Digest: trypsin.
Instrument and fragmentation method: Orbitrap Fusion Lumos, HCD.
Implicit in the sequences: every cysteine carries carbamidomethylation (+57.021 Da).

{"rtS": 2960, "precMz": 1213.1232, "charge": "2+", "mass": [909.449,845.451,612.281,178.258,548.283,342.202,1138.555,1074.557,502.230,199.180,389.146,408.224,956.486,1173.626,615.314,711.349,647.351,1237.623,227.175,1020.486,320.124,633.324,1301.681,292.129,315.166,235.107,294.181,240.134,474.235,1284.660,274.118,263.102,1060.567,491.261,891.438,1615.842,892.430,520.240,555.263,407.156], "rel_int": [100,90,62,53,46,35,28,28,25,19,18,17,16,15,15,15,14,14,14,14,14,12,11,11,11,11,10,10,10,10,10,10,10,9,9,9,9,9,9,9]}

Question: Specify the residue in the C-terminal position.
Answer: It is lysine (K).

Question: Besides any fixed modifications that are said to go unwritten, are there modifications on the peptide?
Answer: Yep: oxidation on M19.

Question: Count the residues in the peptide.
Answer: 22 residues long.

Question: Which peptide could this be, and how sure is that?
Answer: {"LLDFGSLSNLQVTQPTVGM(+15.99)NFK": "99%"}

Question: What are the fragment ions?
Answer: a(2) (199.180); b(2) (227.175); int DF-CO (235.107); int DF (263.102); int FGS-H2O (274.118); int FGS (292.129); y(2) (294.181); int LSN (315.166); int DFG (320.124); b(3) (342.202); int DFGS (407.156); y(3) (408.224); y(4)-CH4SO (491.261); int PTVGM(+15.99) (502.230); y(5)-CH4SO (548.283); y(4) (555.263); y(5) (612.281); b(6)-H2O (615.314); b(6) (633.324); y(6)-CH4SO (647.351); y(6) (711.349); y(8)-CH4SO (845.451); y(8)-H2O (891.438); y(8)-NH3 (892.430); y(8) (909.449); y(9)-NH3 (1020.486); b(10) (1060.567); y(10)-CH4SO (1074.557); y(10) (1138.555); y(11)-CH4SO (1173.626); y(11) (1237.623); y(12)-CH4SO (1301.681); y(15)-CH4SO (1615.842)